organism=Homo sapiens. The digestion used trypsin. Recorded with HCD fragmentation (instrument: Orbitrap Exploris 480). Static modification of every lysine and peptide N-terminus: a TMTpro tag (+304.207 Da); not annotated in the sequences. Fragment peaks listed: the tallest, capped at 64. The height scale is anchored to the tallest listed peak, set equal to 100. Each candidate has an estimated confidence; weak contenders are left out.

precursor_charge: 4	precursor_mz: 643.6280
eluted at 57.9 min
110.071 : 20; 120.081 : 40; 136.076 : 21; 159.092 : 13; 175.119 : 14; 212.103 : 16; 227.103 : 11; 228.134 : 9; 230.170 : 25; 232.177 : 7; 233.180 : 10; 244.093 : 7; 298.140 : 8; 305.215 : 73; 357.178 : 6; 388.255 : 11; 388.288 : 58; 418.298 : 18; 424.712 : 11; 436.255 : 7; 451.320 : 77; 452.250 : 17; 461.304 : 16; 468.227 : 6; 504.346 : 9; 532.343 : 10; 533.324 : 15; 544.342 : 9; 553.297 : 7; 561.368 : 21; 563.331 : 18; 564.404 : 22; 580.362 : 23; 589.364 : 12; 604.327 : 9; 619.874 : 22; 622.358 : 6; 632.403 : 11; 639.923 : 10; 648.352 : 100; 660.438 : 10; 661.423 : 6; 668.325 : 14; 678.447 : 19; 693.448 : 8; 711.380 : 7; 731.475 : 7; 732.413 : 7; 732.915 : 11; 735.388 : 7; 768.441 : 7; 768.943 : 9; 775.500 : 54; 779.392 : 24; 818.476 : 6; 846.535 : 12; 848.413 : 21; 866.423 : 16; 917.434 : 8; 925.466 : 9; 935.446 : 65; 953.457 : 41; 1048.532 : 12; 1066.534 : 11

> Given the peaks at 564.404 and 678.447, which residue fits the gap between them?
That is a gap of 114.043, so it matches asparagine (N) (residue mass 114.043).

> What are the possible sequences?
{"LDDMSSIVQKAPNLK": "firm, 99%"}

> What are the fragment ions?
[(212.103, "internal PN"), (228.134, "internal VQ"), (305.215, "intact tag"), (388.255, "y4(2+)"), (418.298, "b1"), (451.320, "y1"), (504.346, "internal KA"), (533.324, "b2"), (561.368, "internal QK"), (564.404, "y2"), (632.403, "internal QKA"), (639.923, "y6(2+)"), (648.352, "b3"), (660.438, "y3-18"), (661.423, "y3-17"), (678.447, "y3"), (731.475, "internal VQKA"), (775.500, "y4"), (779.392, "b4"), (846.535, "y5"), (848.413, "b5-18"), (866.423, "b5"), (925.466, "a6"), (935.446, "b6-18"), (953.457, "b6"), (1048.532, "b7-18"), (1066.534, "b7")]

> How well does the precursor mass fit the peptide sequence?
Using the theoretical m/z of 643.6304, one obtains an error of -3.7 ppm.